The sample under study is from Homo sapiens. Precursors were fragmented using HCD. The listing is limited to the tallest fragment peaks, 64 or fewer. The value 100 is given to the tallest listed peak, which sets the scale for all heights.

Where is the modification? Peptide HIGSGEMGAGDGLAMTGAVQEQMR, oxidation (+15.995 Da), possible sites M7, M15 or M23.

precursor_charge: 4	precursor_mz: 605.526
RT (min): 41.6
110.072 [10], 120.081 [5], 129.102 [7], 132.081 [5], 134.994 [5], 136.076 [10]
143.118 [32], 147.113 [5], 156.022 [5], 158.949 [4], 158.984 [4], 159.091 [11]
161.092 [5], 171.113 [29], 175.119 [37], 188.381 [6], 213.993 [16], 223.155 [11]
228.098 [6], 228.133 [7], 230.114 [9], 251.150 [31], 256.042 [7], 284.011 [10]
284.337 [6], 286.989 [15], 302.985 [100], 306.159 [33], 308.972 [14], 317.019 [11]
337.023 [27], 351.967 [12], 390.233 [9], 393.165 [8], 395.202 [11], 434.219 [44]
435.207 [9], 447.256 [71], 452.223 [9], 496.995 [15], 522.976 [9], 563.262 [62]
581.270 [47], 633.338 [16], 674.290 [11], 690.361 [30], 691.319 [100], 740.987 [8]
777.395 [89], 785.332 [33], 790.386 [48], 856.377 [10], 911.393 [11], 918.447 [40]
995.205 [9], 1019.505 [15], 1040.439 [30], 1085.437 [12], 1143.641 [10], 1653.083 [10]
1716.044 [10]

site: M7 | peptide: HIGSGEM(+15.99)GAGDGLAMTGAVQEQMR. ion(s): b8 at 785.332, b9 at 856.377 and b12 at 1085.437 | fits: M7 | does not fit: M15. The ions y5 at 691.319, y6 at 790.386 and y8 at 918.447 fit M7 and not M23.

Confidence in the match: confident
Annotation:
mz,ion
175.119,y1
306.159,y2
434.219,y3
563.262,y4
691.319,y5
790.386,y6
918.447,y8
1019.505,y9
251.150,b2
395.202,b4
452.223,b5
581.270,b6
785.332,b8
393.165,b8++
856.377,b9
1085.437,b12
674.290,y5-NH3
911.393,y18-NH3++
223.155,a2
143.118,int. IG-CO
171.113,int. IG
228.133,int. VQ
230.114,int. TGA
110.072,immonium H